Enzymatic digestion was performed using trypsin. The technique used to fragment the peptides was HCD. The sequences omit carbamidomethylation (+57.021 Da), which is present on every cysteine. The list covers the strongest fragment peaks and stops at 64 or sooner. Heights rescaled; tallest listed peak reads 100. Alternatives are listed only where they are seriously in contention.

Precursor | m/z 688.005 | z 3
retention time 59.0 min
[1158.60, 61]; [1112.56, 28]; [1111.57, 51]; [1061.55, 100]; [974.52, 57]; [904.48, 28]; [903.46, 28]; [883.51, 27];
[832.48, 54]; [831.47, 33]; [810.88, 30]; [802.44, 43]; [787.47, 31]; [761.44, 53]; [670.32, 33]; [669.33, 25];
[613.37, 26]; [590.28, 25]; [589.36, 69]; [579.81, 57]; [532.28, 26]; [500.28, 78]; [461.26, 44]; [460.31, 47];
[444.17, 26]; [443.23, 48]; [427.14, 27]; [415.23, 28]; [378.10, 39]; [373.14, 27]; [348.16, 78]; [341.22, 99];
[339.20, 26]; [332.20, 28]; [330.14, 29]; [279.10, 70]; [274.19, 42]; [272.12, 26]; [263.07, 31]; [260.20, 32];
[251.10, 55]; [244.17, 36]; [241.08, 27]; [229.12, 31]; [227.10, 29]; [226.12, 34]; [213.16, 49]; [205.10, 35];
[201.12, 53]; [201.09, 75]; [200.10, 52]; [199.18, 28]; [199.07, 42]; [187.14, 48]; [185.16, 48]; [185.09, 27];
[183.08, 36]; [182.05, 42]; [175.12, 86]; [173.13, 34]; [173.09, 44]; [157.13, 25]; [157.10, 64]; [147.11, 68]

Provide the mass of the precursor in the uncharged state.
Using (m/z − 1.00728) × 3, the mass is 2060.993 Da.

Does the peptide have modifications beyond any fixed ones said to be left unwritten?
The answer is no.

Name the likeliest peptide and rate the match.
EAFLAQEDPSGDNVESLIK [almost certain, 99%]

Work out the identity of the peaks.
147.11 y1 | 173.09 a2 | 183.08 b2-18 | 187.14 y3^2 | 201.09 b2 | 260.20 y2 | 330.14 b3-18 | 332.20 internal-AFL | 348.16 b3 | 373.14 internal-QED | 443.23 b4-18 | 444.17 internal-AQED | 460.31 y4 | 532.28 b5 | 579.81 y11^2 | 589.36 y5 | 974.52 y9 | 1061.55 y10 | 1158.60 y11

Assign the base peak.
Peak m/z 1061.55 -> y10: the last 10 residues (SGDNVESLIK), charge 1+.

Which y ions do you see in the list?
y1, y2, y3, y4, y5, y9, y10 and y11.